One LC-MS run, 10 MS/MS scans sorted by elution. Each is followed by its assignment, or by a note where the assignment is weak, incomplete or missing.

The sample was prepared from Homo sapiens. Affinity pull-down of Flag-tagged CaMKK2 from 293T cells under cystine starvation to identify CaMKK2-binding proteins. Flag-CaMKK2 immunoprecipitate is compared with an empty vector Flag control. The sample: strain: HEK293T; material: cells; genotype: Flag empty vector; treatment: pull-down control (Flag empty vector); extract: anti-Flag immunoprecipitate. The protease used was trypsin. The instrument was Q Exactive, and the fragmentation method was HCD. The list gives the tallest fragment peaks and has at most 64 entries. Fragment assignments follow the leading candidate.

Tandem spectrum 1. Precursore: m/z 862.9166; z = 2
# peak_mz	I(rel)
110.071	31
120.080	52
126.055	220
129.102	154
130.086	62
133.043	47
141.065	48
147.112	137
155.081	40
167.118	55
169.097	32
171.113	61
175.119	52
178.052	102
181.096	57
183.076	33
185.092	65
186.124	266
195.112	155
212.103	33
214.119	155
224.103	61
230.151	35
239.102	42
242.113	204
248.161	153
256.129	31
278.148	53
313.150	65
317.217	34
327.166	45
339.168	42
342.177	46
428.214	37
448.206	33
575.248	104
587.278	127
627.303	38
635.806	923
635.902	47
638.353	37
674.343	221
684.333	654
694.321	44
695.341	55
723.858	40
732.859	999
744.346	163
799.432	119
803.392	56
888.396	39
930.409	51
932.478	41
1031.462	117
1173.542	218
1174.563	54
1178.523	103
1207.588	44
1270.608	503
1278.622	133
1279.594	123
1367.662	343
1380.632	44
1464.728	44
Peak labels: 147.11: y1; 248.16: y2; 674.34: y6; 803.39: y7; 1173.54: y10; 587.28: y10^2+; 1270.61: y11; 635.81: y11^2+; 1367.66: y12; 684.33: y12^2+; 1464.73: y13; 732.86: y13^2+; 129.10: y1-18; 130.09: y1-17; 230.15: y2-18; 627.30: y11-17^2+; 723.86: y13-18^2+; 141.07: b2-18; 242.11: b3-18; 339.17: b4-18; 167.12: int(PP-28); 185.09: int(PS); 195.11: int(PP); 212.10: int(PN); 694.32: int(PPPSWE)
Match: GTTPPPPSWEPNSQTK as its M+1 isotope
Certainty: high
Other candidates: none found
Elemental formula: C76H114N20O26 | Calculated mass: 1722.8213 Da

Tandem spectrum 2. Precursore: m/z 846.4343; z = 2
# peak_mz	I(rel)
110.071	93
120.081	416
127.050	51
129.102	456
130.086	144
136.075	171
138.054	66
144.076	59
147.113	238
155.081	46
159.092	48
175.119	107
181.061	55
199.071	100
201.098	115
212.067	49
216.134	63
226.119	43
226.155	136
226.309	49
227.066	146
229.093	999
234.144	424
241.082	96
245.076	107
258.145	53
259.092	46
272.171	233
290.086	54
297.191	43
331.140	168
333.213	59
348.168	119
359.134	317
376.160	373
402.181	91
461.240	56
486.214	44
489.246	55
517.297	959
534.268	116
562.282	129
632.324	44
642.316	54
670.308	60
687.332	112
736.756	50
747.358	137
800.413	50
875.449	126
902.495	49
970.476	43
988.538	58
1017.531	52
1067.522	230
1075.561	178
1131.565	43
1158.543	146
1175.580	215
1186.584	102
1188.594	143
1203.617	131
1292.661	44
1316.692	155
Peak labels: 147.11: y1; 234.14: y2; 333.21: y3; 517.30: y5; 632.32: y6; 747.36: y7; 875.45: y8; 988.54: y9; 1075.56: y10; 1203.62: y11; 1316.69: y12; 229.09: b2; 376.16: b3; 489.25: b4; 1175.58: b10; 129.10: y1-18; 130.09: y1-17; 216.13: y2-18; 1186.58: y11-17; 212.07: b2-17; 359.13: b3-17; 1158.54: b10-17; 144.08: a1; 201.10: a2; 348.17: a3; 120.08: F immonium
Match: [Carbamidomethyl]-NGFIQSLKDDPSVSK
Certainty: medium
Other candidates: none found

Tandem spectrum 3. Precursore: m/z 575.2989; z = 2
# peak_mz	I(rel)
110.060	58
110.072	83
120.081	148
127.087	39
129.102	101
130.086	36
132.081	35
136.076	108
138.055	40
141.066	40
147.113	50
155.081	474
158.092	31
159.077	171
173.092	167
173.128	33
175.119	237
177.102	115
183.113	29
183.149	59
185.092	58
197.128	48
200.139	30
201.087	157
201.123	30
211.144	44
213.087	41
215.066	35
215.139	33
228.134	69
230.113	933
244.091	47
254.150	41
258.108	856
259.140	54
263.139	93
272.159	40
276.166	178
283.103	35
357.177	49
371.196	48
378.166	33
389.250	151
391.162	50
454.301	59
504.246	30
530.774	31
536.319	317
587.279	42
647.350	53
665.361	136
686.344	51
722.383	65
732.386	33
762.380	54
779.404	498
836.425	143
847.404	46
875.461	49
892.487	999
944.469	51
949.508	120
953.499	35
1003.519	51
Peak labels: 175.12: y1; 276.17: y2; 389.25: y3; 536.32: y4; 665.36: y5; 779.40: y6; 892.49: y7; 258.11: b2; 371.20: b3; 158.09: y1-17; 259.14: y2-17; 647.35: y5-18; 762.38: y6-17; 875.46: y7-17; 1003.52: y8-18; 230.11: a2; 197.13: int(LT-18); 200.14: int(LN-28); 215.14: int(LT); 228.13: int(LN); 244.09: int(NE); 357.18: int(ELN); 391.16: int(NEF); 504.25: int(LNEF); 120.08: F immonium
Match: [Carbamidomethyl]-AELNEFLTR
Certainty: medium
Other candidates: none found

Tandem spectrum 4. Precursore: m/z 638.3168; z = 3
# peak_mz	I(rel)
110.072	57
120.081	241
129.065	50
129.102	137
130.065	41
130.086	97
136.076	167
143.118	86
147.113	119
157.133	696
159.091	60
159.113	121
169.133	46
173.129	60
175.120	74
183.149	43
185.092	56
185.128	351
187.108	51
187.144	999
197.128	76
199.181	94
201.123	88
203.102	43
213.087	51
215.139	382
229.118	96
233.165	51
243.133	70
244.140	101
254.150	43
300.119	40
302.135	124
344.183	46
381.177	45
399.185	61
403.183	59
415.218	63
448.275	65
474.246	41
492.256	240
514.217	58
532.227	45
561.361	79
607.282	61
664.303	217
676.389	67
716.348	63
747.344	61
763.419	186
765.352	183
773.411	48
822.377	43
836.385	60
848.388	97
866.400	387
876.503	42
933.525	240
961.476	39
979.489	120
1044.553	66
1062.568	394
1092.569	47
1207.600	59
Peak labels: 175.12: y1; 185.13: b2; 415.22: b4; 716.35: b7; 244.14: y2-18; 157.13: a2; 120.08: F immonium
Match: ALETSVDLITTGDFM[Carbamidomethyl]SR
Certainty: very low
Other candidates: ALETSVDLITTGD[Carbamidomethyl]FMSR (very low)
The fragments leave the site open.

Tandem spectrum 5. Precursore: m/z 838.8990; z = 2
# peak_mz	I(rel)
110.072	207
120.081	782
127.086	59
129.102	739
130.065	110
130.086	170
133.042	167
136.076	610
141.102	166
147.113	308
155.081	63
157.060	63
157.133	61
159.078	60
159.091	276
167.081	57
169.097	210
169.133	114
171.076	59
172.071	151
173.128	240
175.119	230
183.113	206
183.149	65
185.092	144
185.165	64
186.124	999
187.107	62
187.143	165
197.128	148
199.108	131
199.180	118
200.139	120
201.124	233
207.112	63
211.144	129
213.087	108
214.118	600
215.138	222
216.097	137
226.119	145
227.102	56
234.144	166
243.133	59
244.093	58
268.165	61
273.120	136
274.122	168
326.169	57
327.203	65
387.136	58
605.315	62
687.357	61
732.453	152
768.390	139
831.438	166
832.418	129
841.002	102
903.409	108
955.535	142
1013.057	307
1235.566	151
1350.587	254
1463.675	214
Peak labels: 147.11: y1; 234.14: y2; 605.32: y5; 1235.57: y10; 1350.59: y11; 1463.68: y12; 214.12: b2; 327.20: b3; 129.10: y1-18; 130.09: y1-17; 186.12: a2
Match: NVLDSED[Carbamidomethyl]EIEELSK
Certainty: very low
Other candidates: NVLDSEDE[Carbamidomethyl]IEELSK (very low); NVLDSE[Carbamidomethyl]DEIEELSK (very low)
The fragments leave the site open.

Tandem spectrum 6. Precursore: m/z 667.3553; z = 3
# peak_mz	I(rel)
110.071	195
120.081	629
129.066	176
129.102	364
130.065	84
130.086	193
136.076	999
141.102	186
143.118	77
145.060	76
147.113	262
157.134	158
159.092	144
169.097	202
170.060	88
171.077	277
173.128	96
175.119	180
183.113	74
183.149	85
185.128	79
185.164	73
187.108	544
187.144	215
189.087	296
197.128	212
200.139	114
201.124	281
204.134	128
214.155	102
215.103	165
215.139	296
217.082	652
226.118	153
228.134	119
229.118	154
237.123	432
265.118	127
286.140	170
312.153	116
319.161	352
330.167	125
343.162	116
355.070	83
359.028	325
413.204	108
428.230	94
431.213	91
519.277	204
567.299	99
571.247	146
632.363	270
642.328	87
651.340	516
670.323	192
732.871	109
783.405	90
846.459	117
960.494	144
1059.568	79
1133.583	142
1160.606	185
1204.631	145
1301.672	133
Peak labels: 147.11: y1; 960.49: y8; 1059.57: y9; 1160.61: y10; 215.10: b2; 343.16: b3; 129.10: y1-18; 130.09: y1-17; 187.11: a2
Match: DVQIGDIVTVGE[Methyl]C[Carbamidomethyl]RPLSK
Certainty: very low
Other candidates: DVQIGDIVTVGEC[Carbamidomethyl]R[Methyl]PLSK (very low)
The fragments leave the site open.

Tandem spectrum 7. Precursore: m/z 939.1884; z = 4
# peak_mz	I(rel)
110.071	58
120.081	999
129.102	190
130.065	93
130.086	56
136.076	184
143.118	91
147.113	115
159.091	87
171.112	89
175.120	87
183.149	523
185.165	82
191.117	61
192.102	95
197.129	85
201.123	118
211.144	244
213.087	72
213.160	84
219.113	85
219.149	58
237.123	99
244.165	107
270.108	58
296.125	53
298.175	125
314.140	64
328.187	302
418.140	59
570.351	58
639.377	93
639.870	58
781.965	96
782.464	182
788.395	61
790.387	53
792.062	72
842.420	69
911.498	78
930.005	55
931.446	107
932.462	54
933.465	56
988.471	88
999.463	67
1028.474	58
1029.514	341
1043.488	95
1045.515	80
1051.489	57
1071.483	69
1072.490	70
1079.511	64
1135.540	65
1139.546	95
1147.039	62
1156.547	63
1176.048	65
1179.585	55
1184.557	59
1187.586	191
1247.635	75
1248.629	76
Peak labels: 147.11: y1; 1028.47: y18^2+; 1135.54: y20^2+; 790.39: y21^3+; 1184.56: b21^2+; 129.10: y1-18; 130.09: y1-17; 1176.05: b21-17^2+; 110.07: H immonium; 120.08: F immonium; 136.08: Y immonium
Match: PEGYEIC[Carbamidomethyl]HDGKVVTIFSASNYYEEGSNRGAYIK
Certainty: very low
Other candidates: none found

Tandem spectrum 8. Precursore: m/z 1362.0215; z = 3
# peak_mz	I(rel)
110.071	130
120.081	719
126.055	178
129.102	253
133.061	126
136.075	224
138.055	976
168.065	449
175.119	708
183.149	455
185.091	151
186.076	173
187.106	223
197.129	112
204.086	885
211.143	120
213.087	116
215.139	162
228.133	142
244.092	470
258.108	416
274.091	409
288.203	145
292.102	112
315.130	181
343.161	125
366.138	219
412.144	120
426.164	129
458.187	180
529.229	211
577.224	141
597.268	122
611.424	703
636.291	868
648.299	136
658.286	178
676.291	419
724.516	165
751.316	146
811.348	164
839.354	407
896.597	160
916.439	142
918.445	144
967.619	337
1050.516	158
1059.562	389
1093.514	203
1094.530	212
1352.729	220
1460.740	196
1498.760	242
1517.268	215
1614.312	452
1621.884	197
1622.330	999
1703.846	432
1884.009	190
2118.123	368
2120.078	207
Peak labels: 175.12: y1; 288.20: y2; 611.42: y5; 724.52: y6; 896.60: y8; 967.62: y9; 1884.01: y18; 2118.12: y20; 1059.56: y20^2+; 1460.74: y27^2+; 1517.27: y28^2+; 1622.33: y30^2+; 1703.85: y31^2+; 458.19: b5; 529.23: b6; 676.29: b7; 839.35: b8; 658.29: b7-18; 187.11: a2; 648.30: a7; 183.15: int(PL-28); 197.13: int(TL-18); 211.14: int(PL); 215.14: int(TL); 244.09: int(DQ); 258.11: int(GEA); 315.13: int(GGEA); 343.16: int(VGGE); 110.07: H immonium; 120.08: F immonium; 136.08: Y immonium
Match: DVGGEAFYPLLEDDQSN[Deamidated]LPHSNSNNELSAAATLPLIIR as its M+2 isotope
Certainty: low
Other candidates: DVGGEAFYPLLEDDQ[Deamidated]SNLPHSNSNNELSAAATLPLIIR as its M+2 isotope (very low)

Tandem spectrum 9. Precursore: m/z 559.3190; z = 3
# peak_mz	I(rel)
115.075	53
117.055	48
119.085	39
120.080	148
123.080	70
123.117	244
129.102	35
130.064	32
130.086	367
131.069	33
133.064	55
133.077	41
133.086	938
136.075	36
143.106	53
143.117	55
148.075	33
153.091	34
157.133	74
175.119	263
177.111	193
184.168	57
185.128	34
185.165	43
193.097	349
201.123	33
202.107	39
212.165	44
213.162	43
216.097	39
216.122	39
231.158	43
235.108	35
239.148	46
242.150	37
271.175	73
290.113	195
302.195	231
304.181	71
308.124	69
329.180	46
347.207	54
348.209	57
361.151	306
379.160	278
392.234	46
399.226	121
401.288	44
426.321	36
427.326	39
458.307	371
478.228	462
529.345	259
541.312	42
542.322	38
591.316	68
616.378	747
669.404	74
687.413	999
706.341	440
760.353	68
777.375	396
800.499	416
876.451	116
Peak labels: 175.12: y1; 401.29: y3; 458.31: y4; 529.35: y5; 616.38: y6; 687.41: y7; 800.50: y8; 308.12: b2; 379.16: b3; 478.23: b4; 591.32: b5; 706.34: b6; 777.38: b7; 876.45: b8; 271.18: y2-17; 669.40: y7-18; 392.23: y8-17^2+; 290.11: b2-18; 361.15: b3-18; 193.10: a1; 157.13: int(IA-28); 185.13: int(IA); 185.17: int(VL-28); 213.16: int(VL); 216.10: int(SAG); 242.15: int(AGL); 329.18: int(SAGL); 399.23: int(AVLD); 136.08: Y immonium
Match: [Carbamidomethyl]-YSAVLDAVIASAGLLR
Certainty: medium
Other candidates: none found

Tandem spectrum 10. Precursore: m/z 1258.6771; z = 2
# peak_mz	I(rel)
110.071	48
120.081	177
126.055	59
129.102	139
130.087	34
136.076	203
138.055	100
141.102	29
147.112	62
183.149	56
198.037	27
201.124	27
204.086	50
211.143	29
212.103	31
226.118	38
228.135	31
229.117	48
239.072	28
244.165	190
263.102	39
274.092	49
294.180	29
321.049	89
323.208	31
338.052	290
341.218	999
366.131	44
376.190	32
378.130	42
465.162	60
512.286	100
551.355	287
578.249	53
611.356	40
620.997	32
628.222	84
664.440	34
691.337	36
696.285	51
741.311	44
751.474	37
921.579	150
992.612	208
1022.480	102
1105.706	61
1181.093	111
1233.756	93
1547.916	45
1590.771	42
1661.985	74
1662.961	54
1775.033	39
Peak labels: 147.11: y1; 244.17: y2; 341.22: y3; 551.36: y5; 664.44: y6; 751.47: y7; 921.58: y9; 992.61: y10; 1105.71: y11; 1233.76: y12; 1547.92: y15; 1661.99: y16; 1775.03: y17; 366.13: b3; 628.22: b5; 741.31: b6; 129.10: y1-18; 130.09: y1-17; 323.21: y3-18; 183.15: int(LP-28); 201.12: int(SL); 211.14: int(LP); 228.14: int(LN); 229.12: int(DL); 263.10: int(DF); 378.13: int(DFD); 465.16: int(SDFD); 120.08: F immonium; 136.08: Y immonium
Match: YSDFDLLNNSLQIAGLSLPLPPK as its M+1 isotope
Certainty: high
Other candidates: none found
Elemental formula: C116H183N27O35 | Calculated mass: 2514.3370 Da